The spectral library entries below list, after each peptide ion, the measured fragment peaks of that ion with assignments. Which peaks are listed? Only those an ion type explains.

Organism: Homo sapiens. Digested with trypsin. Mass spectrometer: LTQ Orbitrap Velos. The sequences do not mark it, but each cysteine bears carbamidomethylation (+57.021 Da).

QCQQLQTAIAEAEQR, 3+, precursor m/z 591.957
[
- 155.081 (96) int(TA-H2O)
- 158.092 (119) y1-NH3
- 173.091 (141) int(TA)
- 175.119 (398) y1
- 201.086 (180) int(AE)
- 242.149 (110) int(QL)
- 257.124 (69) int(QQ)
- 272.069 (208) b2-NH3
- 286.150 (246) y2-NH3
- 289.096 (193) b2
- 303.177 (453) y2
- 399.143 (66) b3-H2O
- 400.128 (252) b3-NH3
- 417.154 (269) b3
- 503.257 (440) y4
- 527.203 (209) b4-H2O
- 528.186 (246) b4-NH3
- 545.212 (403) b4
- 632.297 (430) y5
- 640.285 (159) b5-H2O
- 641.275 (156) b5-NH3
- 658.298 (196) b5
- 703.334 (999) y6
- 816.420 (566) y7
]
Probability: 0.99

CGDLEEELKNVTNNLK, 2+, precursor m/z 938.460
[
- 129.102 (177) y1-H2O
- 130.085 (37) y1-NH3
- 133.042 (72) a1
- 147.112 (140) y1
- 183.112 (31) int(VT-H2O)
- 201.123 (67) int(VT)
- 214.118 (39) int(NV)
- 215.139 (30) int(LE-CO)
- 216.097 (56) int(TN)
- 218.059 (206) b2
- 241.081 (57) int(EE-H2O)
- 243.133 (158) int(LE)
- 259.093 (39) int(EE)
- 260.196 (66) y2
- 286.139 (36) int(GDL)
- 330.140 (69) int(TNN)
- 333.086 (999) b3
- 357.214 (40) y3-NH3
- 374.241 (47) y3
- 418.176 (130) a4
- 446.172 (128) b4
- 575.215 (74) b5
- 589.326 (235) y5
- 785.420 (69) y7-NH3
- 802.444 (164) y7
- 930.546 (58) y8
- 1043.619 (48) y9
]
Probability: 0.99